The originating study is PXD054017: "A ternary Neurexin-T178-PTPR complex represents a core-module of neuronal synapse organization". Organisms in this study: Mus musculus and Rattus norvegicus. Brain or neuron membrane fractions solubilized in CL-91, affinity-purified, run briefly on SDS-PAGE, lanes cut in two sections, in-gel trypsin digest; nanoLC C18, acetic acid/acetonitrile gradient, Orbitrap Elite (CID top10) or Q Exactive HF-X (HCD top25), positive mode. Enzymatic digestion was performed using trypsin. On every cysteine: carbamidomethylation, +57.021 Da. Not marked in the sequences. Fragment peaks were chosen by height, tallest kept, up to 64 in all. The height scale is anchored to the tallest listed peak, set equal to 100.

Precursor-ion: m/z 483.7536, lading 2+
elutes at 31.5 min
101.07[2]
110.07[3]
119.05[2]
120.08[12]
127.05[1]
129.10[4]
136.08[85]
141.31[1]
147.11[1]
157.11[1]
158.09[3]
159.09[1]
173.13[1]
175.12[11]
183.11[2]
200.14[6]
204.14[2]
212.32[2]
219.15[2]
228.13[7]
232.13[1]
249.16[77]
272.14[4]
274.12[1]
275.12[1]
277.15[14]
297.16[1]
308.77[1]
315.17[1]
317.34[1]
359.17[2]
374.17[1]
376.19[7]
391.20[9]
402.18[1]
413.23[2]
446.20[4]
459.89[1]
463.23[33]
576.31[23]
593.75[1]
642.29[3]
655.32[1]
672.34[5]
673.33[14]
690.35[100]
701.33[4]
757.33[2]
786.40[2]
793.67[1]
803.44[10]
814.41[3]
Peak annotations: y6 at 690.35, imm Y at 136.08, a2 at 249.16, y4 at 463.23, y5 at 576.31, b2 at 277.15, y6-NH3 at 673.33, y1 at 175.12, y7 at 803.44, b3 at 391.20, internal IN at 228.13, y3 at 376.19, internal IN-CO at 200.14, y6-H2O at 672.34, y2-NH3 at 272.14, y4-NH3 at 446.20, y1-NH3 at 158.09, y7-NH3 at 786.40, y3-NH3 at 359.17, internal NLS at 315.17, y1-H2O at 157.11, internal NLS-H2O at 297.16, b3-NH3 at 374.17
Assignment: YINLSSNR - 99%
Formula: C41H67N13O14
Calculated mass: 965.4930 Da
Mass error: -0.4 ppm
Bonds covered: 6 of 7
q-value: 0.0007
Measured neutral mass: 965.493 Da